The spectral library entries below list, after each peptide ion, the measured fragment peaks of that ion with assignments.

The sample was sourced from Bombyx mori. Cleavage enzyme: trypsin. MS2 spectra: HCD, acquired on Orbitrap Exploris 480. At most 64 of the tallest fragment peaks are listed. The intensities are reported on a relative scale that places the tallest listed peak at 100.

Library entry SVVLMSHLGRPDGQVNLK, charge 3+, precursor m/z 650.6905
x:159.093; i:6
x:159.113; i:78; ann:a2
x:175.087; i:16
x:175.119; i:5
x:185.165; i:15
x:186.076; i:6
x:187.108; i:51; ann:b2
x:201.123; i:7
x:204.087; i:5
x:213.160; i:8
x:225.099; i:4
x:241.156; i:4
x:244.108; i:4
x:260.197; i:25; ann:y2
x:262.119; i:4
x:274.119; i:17
x:286.177; i:31; ann:b3
x:306.161; i:16
x:317.219; i:78
x:334.156; i:35
x:357.191; i:5
x:374.241; i:8; ann:y3
x:391.177; i:100
x:399.261; i:5; ann:b4
x:434.229; i:4
x:434.730; i:10
x:466.244; i:7
x:476.267; i:25
x:503.299; i:24
x:504.270; i:9
x:536.271; i:5
x:542.300; i:5; ann:y10++
x:555.636; i:6; ann:y15+++
x:579.292; i:28
x:581.293; i:5
x:588.660; i:5; ann:y16+++
x:589.324; i:4
x:598.844; i:5; ann:y11++
x:615.332; i:8
x:623.357; i:5
x:632.355; i:5
x:633.332; i:8
x:642.313; i:11
x:646.337; i:4
x:646.822; i:8
x:658.389; i:6; ann:y6
x:667.372; i:10; ann:y12++
x:703.357; i:12
x:710.888; i:23; ann:y13++
x:752.891; i:6
x:776.409; i:28; ann:y14++
x:794.421; i:7
x:796.443; i:4
x:824.429; i:6
x:832.952; i:24; ann:y15++
x:868.455; i:8
x:870.475; i:7; ann:y8
x:882.487; i:23; ann:y16++
x:931.479; i:9
x:1042.442; i:5
x:1060.522; i:4
x:1083.594; i:7; ann:y10
x:1096.566; i:15
x:1196.690; i:4
Match probability: 99%